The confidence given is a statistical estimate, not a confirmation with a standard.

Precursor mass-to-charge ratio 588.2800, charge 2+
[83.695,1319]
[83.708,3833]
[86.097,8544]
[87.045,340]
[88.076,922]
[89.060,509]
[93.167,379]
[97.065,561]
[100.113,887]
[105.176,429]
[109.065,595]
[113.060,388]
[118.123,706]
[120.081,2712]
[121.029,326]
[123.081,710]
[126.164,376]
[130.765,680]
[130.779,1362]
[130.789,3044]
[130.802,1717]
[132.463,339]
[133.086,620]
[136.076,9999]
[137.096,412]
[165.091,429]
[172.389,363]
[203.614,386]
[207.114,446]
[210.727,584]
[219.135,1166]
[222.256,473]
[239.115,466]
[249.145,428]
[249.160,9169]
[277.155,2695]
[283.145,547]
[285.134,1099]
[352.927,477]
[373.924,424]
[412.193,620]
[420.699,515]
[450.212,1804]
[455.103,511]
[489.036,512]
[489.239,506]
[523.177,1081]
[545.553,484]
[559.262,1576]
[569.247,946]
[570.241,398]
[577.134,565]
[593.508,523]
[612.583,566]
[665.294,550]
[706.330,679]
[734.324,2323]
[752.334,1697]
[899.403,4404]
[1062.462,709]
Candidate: IYFSNTHFF (0.99)
Molecular formula: C59H74N12O14
Precursor mass error: +0.6 ppm
Share of listed intensity explained: 56%
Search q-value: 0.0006
Taxon: Homo sapiens
Neutral mass: 1174.545 Da
Stretches of unproven order: N5-T6, H7-F9
Assignments: 450.212: y3; 665.294: y5; 752.334: y6; 899.403: y7; 1062.462: y8; 277.155: b2; 734.324: y6-18; 249.160: a2; 239.115: internal-TH; 285.134: internal-HF; 86.097: immonium L/I; 120.081: immonium F; 136.076: immonium Y

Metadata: Organism(s): Homo sapiens. About 98 million thawed leukemic blasts were snap-frozen. MHC class I peptides were immunopurified and analysed by label-free LC-MS/MS on a Q Exactive HF, mostly in two technical replicates per sample. The sample: material: leukemic blasts; clinical group: acute myeloid leukemia; extract: MHC class I peptides. No protease was used to prepare these peptides. Data were collected on Q Exactive HF.